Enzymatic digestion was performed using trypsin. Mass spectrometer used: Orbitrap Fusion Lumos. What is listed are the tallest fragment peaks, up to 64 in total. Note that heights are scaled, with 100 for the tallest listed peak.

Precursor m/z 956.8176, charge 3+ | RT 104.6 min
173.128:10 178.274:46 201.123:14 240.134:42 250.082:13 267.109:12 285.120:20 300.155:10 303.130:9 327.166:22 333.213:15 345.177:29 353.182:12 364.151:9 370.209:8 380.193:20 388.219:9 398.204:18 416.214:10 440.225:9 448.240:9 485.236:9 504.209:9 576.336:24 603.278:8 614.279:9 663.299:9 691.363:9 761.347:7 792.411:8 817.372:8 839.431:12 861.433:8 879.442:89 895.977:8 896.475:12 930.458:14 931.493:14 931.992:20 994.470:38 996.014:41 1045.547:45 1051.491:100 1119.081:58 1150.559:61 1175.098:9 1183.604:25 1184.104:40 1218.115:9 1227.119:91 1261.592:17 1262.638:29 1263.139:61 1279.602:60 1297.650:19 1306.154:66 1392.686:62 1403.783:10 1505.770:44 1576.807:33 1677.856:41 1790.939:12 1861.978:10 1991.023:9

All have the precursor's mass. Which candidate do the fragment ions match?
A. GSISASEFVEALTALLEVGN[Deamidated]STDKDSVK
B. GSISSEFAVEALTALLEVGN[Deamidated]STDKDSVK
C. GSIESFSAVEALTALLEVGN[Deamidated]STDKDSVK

The answer is A, GSISASEFVEALTALLEVGN[Deamidated]STDKDSVK. Number of matched b and y ions: 30 for A, 26 for B and 24 for C.

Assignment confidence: secure
Annotated peaks: 333.21 y3+, 448.24 y4+, 576.34 y5+, 691.36 y6+, 792.41 y7+, 879.44 y8+, 440.23 y8++, 994.47 y9+, 1051.49 y10+, 1150.56 y11+, 1279.60 y12+, 1392.69 y13+, 1505.77 y14+, 1576.81 y15+, 1677.86 y16+, 839.43 y16++, 1790.94 y17+, 895.98 y17++, 1861.98 y18+, 931.49 y18++, 1991.02 y19+, 996.01 y19++, 1045.55 y20++, 1119.08 y21++, 1183.60 y22++, 1227.12 y23++, 1262.64 y24++, 1306.15 y25++, 345.18 b4+, 416.21 b5+, 861.43 y8-H2O+, 1261.59 y12-H2O+, 1175.10 y22-NH3++, 1218.12 y23-H2O++, 1297.65 y25-NH3++, 240.13 b3-H2O+, 327.17 b4-H2O+, 398.20 b5-H2O+, 485.24 b6-H2O+, 614.28 b7-H2O+, 761.35 b8-H2O+, 388.22 a5+, 173.13 internal SI-CO, 201.12 internal SI, 300.16 internal VEA, 364.15 internal SEF, 896.48 y17++ isotope, 931.99 y18++ isotope, 1184.10 y22++ isotope, 1263.14 y24++ isotope